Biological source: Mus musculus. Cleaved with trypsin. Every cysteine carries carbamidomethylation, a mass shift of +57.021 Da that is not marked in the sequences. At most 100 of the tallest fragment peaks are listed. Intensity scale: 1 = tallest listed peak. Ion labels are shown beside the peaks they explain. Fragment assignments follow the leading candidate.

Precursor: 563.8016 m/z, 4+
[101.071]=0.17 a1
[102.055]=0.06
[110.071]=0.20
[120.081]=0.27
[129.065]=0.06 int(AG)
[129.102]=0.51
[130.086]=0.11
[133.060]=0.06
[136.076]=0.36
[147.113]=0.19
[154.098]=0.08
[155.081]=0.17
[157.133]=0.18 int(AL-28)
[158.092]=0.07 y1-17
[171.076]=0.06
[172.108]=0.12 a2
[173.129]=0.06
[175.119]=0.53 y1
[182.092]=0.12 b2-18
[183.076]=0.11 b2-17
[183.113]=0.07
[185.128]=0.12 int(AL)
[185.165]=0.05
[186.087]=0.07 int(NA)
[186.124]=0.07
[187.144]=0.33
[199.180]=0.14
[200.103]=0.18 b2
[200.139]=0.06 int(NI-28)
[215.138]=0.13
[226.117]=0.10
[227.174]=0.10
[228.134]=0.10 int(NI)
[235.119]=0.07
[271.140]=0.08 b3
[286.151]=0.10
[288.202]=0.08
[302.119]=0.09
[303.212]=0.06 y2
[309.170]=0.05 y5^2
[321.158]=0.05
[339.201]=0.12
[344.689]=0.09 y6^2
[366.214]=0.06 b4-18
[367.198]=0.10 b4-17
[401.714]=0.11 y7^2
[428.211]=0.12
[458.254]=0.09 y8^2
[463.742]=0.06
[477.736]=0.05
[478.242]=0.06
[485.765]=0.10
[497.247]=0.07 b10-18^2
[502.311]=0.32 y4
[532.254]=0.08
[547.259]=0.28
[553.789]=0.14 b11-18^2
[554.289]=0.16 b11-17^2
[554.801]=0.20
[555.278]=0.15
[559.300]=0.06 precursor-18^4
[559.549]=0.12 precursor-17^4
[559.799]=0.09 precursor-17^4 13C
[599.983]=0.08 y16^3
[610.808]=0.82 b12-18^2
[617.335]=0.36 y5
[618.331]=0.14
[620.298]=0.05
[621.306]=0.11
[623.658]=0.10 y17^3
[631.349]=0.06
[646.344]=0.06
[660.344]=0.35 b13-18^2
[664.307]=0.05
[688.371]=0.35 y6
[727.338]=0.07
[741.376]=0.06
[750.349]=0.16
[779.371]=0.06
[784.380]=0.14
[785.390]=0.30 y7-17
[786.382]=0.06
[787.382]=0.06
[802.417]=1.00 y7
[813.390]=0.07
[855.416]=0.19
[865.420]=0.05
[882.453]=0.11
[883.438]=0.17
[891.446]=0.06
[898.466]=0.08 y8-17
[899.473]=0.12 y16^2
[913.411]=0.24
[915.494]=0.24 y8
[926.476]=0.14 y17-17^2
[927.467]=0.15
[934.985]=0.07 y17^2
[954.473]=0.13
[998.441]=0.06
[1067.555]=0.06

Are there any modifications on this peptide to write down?
None.

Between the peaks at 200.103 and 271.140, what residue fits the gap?
The step is 71.037; alanine (A) has residue mass 71.037 and matches it.

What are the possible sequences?
QAALAGNDRNINVLNADAQKR
Assignment confidence: confident, 99%
Close rivals: -

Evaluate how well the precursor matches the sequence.
Compared with the calculated m/z (563.8018), the error amounts to -0.4 ppm.